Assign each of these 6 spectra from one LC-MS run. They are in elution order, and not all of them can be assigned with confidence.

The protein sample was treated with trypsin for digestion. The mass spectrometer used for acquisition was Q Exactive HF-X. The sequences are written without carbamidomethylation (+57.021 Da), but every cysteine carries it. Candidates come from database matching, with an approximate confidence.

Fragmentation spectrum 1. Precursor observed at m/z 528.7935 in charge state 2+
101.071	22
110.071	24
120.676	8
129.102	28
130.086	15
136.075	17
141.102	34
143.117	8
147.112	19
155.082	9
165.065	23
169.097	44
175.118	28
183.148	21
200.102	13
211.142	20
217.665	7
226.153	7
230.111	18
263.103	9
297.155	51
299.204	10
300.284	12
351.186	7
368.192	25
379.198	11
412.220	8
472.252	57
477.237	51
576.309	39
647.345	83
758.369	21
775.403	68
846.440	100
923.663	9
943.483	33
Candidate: IPAQAVSNTR [very high]
Chemical formula: C44H77N15O15; Explained intensity: 75%; Backbone bonds with an ion: 7 of 9; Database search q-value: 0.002; Precursor neutral mass: 1055.572 Da
Peak assignments:
- 175.118: y1
- 477.237: y4
- 576.309: y5
- 647.345: y6
- 775.403: y7
- 846.440: y8
- 943.483: y9
- 472.252: y9++
- 211.142: b2
- 758.369: y7-NH3
- 379.198: y7-H2O++
- 183.148: a2
- 141.102: internal-PA-CO
- 169.097: internal-PA
- 200.102: internal-AQ
- 297.155: internal-PAQ
- 368.192: internal-PAQA
- 101.071: imm(Q)

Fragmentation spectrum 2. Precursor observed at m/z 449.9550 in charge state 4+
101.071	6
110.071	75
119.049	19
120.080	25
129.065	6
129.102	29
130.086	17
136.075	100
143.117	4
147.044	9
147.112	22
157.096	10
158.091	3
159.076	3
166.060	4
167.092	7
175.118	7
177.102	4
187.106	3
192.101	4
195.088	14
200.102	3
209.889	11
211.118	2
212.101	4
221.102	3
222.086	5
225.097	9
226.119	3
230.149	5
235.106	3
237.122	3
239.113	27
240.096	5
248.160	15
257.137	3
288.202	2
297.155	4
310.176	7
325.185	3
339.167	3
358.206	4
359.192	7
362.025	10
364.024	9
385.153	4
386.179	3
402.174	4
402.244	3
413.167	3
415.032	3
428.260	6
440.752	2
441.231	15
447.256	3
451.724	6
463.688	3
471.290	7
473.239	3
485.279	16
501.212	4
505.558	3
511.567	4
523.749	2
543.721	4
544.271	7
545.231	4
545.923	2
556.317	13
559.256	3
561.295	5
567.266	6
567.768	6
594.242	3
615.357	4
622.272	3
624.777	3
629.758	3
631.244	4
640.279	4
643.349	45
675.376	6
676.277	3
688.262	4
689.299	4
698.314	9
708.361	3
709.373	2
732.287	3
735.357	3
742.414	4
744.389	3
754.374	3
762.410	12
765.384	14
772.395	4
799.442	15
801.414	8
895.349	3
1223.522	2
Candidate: YTHFDSGSHGFNAQTK [very high]
Chemical formula: C79H109N23O26; Explained intensity: 54%; Backbone bonds with an ion: 12 of 15; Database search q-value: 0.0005; Precursor neutral mass: 1795.791 Da
Peak assignments:
- 147.112: y1
- 248.160: y2
- 447.256: y4
- 561.295: y5
- 708.361: y6
- 765.384: y7
- 451.724: y8++
- 523.749: y10++
- 567.266: y11++
- 624.777: y12++
- 698.314: y13++
- 511.567: y14+++
- 402.174: b3
- 895.349: b8
- 129.102: y1-H2O
- 130.086: y1-NH3
- 230.149: y2-H2O
- 358.206: y3-H2O
- 359.192: y3-NH3
- 544.271: y5-NH3
- 689.299: y13-H2O++
- 237.122: a2
- 167.092: internal-HG-CO
- 195.088: internal-HG
- 200.102: internal-AQ
- 211.118: internal-TH-CO
- 221.102: internal-TH-H2O
- 239.113: internal-TH
- 386.179: internal-THF
- 101.071: imm(Q)
- 110.071: imm(H)
- 120.080: imm(F)
- 136.075: imm(Y)
- 567.768: y11++ isotope
Probable co-eluting peptide: HSGFPGGIK/2 at m/z 450.24, with b2 225.097, y5 471.290, b7 640.279, y7 675.376, y8 762.410

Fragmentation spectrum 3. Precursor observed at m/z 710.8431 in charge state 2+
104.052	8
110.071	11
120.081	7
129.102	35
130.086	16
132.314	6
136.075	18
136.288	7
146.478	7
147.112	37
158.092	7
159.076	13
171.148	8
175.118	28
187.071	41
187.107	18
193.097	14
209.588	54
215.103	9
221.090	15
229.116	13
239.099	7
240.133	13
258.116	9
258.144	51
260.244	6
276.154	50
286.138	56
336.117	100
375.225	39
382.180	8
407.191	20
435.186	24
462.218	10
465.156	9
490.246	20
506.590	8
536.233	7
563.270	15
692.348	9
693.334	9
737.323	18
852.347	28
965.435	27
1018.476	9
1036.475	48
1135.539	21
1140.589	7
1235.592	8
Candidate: GEVVALDSSTGEEK [very high]
Chemical formula: C58H97N15O26; Explained intensity: 48%; Backbone bonds with an ion: 10 of 13; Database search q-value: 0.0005; Precursor neutral mass: 1419.672 Da
Peak assignments:
- 147.112: y1
- 276.154: y2
- 462.218: y4
- 563.270: y5
- 737.323: y7
- 852.347: y8
- 965.435: y9
- 1036.475: y10
- 1135.539: y11
- 187.071: b2
- 286.138: b3
- 129.102: y1-H2O
- 130.086: y1-NH3
- 1018.476: y10-H2O
- 159.076: a2
- 258.144: a3
- 229.116: internal-EV

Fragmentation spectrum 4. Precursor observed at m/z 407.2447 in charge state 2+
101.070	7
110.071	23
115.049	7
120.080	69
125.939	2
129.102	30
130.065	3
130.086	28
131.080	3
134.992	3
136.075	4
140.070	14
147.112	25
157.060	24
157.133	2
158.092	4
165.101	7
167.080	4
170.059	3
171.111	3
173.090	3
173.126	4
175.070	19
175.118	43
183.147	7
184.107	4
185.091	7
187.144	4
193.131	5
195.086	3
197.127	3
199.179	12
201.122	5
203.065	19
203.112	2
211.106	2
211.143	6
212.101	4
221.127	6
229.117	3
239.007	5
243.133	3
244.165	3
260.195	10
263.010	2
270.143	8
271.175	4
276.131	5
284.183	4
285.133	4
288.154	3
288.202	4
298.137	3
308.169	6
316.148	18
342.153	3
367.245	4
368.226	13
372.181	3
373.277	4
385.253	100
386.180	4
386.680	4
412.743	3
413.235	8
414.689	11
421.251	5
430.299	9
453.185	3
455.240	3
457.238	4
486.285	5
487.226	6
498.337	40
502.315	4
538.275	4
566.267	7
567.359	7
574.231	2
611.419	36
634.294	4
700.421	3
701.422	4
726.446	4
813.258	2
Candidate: SDLLPIR [low] or SDIIPIR [low]
Precursor neutral mass: 812.475 Da
Peak assignments for the leading candidate:
- 175.118: y1
- 288.202: y2
- 385.253: y3
- 498.337: y4
- 611.419: y5
- 726.446: y6
- 203.065: b2
- 316.148: b3
- 158.092: y1-NH3
- 271.175: y2-NH3
- 367.245: y3-H2O
- 368.226: y3-NH3
- 298.137: b3-H2O
- 175.070: a2
- 288.154: a3

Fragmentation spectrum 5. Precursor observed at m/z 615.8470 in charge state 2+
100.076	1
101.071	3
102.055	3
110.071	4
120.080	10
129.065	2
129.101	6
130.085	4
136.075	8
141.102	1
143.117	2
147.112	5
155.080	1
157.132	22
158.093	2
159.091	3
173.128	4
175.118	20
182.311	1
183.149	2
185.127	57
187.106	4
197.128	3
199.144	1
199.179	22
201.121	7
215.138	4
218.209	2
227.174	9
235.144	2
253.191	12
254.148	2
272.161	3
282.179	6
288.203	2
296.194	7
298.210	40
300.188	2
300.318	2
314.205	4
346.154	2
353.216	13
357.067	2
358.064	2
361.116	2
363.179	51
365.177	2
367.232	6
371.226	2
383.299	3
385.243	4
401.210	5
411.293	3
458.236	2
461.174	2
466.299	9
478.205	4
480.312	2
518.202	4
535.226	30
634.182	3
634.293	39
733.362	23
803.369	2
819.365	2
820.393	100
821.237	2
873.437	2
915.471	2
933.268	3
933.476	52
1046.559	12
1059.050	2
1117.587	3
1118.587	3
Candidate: LAIISVVGDGMR [very high]
Chemical formula: C53H95N15O16S; Explained intensity: 79%; Backbone bonds with an ion: 10 of 11; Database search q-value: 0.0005; Precursor neutral mass: 1229.679 Da
Peak assignments:
- 175.118: y1
- 363.179: y3
- 478.205: y4
- 535.226: y5
- 634.293: y6
- 733.362: y7
- 820.393: y8
- 933.476: y9
- 1046.559: y10
- 1117.587: y11
- 185.127: b2
- 298.210: b3
- 411.293: b4
- 158.093: y1-NH3
- 346.154: y3-NH3
- 461.174: y4-NH3
- 518.202: y5-NH3
- 803.369: y8-NH3
- 915.471: y9-H2O
- 458.236: y9-H2O++
- 480.312: b5-H2O
- 157.132: a2
- 383.299: a4
- 173.128: internal-IS-CO
- 187.106: internal-SV
- 199.144: internal-VV
- 199.179: internal-II-CO
- 201.121: internal-IS
- 227.174: internal-II
- 282.179: internal-ISV-H2O
- 296.194: internal-IIS-H2O
- 300.188: internal-ISV
- 314.205: internal-IIS
- 361.116: internal-GDGM
- 385.243: internal-AIIS
- 1118.587: y11 isotope

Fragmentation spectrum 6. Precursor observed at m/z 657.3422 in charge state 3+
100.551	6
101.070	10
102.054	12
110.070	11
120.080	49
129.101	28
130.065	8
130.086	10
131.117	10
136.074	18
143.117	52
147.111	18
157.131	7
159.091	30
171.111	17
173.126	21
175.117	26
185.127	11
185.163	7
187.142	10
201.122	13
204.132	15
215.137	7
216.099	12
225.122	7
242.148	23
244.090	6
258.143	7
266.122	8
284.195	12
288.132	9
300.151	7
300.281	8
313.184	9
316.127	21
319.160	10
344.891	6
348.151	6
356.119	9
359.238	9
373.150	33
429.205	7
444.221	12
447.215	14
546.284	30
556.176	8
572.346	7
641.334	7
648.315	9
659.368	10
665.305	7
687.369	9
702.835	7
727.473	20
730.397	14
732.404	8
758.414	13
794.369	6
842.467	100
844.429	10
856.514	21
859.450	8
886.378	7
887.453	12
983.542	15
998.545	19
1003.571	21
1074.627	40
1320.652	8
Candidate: GILTGAHWGAFEAIVQDGK [very high]
Chemical formula: C90H136N24O26; Explained intensity: 36%; Backbone bonds with an ion: 11 of 18; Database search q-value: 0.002; Precursor neutral mass: 1969.005 Da
Peak assignments:
- 147.111: y1
- 204.132: y2
- 319.160: y3
- 447.215: y4
- 546.284: y5
- 659.368: y6
- 730.397: y7
- 859.450: y8
- 1320.652: y12
- 171.111: b2
- 284.195: b3
- 129.101: y1-H2O
- 130.086: y1-NH3
- 429.205: y4-H2O
- 143.117: a2
- 266.122: internal-GAH
- 348.151: internal-AFE
- 101.070: imm(Q)
- 102.054: imm(E)
- 110.070: imm(H)
- 120.080: imm(F)
- 159.091: imm(W)